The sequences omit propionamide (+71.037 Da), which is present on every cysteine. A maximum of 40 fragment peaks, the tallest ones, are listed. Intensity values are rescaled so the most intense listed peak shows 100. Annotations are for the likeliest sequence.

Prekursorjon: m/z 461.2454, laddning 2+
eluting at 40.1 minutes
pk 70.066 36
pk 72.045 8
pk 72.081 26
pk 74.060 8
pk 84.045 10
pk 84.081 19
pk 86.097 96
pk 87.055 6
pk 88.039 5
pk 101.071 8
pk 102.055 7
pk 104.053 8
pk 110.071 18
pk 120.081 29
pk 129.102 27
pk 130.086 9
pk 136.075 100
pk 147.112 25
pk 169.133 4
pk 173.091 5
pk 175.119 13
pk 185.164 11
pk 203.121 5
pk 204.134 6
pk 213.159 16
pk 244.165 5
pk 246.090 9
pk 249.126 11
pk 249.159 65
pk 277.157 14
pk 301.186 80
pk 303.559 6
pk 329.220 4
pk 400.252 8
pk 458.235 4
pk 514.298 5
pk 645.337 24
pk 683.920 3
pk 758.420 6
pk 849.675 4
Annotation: y1 at 147.112; y2 at 204.134; y3 at 301.186; y4 at 400.252; y5 at 514.298; y6 at 645.337; y7 at 758.420; b2 at 277.157; y1-H2O at 129.102; y1-NH3 at 130.086; a2 at 249.159; int MN at 246.090; P immonium at 70.066; V immonium at 72.081; K-NH3 immonium at 84.081; L/I immonium at 86.097; N immonium at 87.055; M immonium at 104.053; Y immonium at 136.075
First choice: YLMNVPGK (confidence 0.99)
PTMs: none
Theoretical neutral mass: 920.4790 Da
Precursor error: -3.0 ppm
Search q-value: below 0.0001
Source protein: Protein FAM234A (FAM234A, Q2HJE5)
Position in protein: 330-337
Residues the ladder does not order: none

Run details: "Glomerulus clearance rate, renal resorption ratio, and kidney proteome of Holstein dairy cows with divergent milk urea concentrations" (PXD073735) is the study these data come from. The analysed material came from Bos taurus. The protease used was trypsin. Data were collected on Q Exactive HF.